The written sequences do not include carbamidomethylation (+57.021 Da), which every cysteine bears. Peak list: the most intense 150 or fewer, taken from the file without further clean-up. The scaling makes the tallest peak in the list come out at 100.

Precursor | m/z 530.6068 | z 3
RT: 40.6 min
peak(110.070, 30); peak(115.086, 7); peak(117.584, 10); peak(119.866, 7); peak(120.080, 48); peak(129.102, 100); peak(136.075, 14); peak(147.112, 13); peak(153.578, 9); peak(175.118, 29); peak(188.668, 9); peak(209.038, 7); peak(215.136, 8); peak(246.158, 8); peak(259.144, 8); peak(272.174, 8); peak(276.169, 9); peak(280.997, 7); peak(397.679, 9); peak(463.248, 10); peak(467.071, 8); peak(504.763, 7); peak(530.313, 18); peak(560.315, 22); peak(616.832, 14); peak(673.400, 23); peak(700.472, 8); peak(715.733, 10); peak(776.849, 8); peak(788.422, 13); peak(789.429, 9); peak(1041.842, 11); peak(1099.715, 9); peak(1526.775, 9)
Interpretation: FKELM[+15.9949]HDLSNIAR (confidence 98%)
Modified residues: oxidation on M5; Intensity explained: 41%; Protein: Phospho-2-dehydro-3-deoxyheptonate aldolase (aroF, A0A0K2G860); Protein positions: 319-331; Taxon: Nitrospira moscoviensis; Precursor neutral mass: 1588.799 Da; Order not fixed by the main ion series: F1-K2, E3-M5, S9-I11
Explained peaks: 110.070 [immonium H]; 120.080 [immonium F]; 175.118 [y1]; 246.158 [y2]; 259.144 [b2-NH3]; 276.169 [b2]; 463.248 [y8^2]; 560.315 [y5]; 673.400 [y6]; 788.422 [y7]; 789.429 [y7 iso1]

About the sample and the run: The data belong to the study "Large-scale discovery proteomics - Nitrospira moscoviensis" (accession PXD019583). Sample origin: Nitrospira moscoviensis. Sample details: run type: fraction series; strain: M-1; genome: NZ_CP011801.1; material: cells; medium: NOB mineral salts medium with nitrite; setting: membrane bioreactor, steady state; extract: soluble protein fraction, high pH reversed-phase fractionated; fraction: high pH fraction 6. Proteins were cut into peptides with trypsin. Acquisition instrument: Q Exactive.